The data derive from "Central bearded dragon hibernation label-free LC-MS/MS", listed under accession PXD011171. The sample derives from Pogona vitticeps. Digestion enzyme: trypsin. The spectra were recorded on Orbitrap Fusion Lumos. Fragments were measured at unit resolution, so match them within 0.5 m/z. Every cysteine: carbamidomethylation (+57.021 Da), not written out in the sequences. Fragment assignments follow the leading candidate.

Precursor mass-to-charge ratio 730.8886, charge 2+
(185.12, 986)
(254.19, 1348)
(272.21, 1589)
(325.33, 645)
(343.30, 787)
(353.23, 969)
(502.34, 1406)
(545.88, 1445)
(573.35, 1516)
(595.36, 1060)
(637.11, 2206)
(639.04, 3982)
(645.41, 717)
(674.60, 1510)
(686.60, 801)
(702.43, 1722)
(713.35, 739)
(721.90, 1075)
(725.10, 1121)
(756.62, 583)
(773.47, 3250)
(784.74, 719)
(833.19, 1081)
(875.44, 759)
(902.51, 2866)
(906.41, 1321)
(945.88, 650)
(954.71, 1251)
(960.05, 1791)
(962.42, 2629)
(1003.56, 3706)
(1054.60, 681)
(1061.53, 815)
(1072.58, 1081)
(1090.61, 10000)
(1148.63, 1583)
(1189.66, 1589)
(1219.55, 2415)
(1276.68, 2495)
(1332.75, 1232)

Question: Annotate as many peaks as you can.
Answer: 502.34 [y4+]; 573.35 [y5+ +A]; 702.43 [y6+ +E]; 773.47 [y7+ +A]; 902.51 [y8+ +E]; 1003.56 [y9+ +T]; 1090.61 [y10+ +S]; 545.88 [y10++]; 1189.66 [y11+ +V]; 595.36 [y11++]; 1276.68 [y12+ +S]; 639.04 [y12++]; 674.60 [y13++ +A]; 185.12 [b2+ +LA]; 272.21 [b3+ +S]; 756.62 [y7-NH3+]; 1072.58 [y10-H2O+]; 254.19 [b3-H2O+]; 353.23 [b4-H2O+]; 343.30 [a4+]; 721.90 [prec-H2O++]

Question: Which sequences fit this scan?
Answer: LASVSTEAEAAQRK, near certain, 99%

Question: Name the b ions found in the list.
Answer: b2 and b3.

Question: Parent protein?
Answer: Microtubule-associated protein (MAP2, A0A6J0SJ26), residues 880 to 893.

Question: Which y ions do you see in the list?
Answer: y4, y5, y6, y7, y8, y9, y10, y11, y12 and y13.

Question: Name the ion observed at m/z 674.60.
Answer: The peak at m/z 674.60 belongs to y13++, i.e. the last 13 residues (ASVSTEAEAAQRK), charge 2+.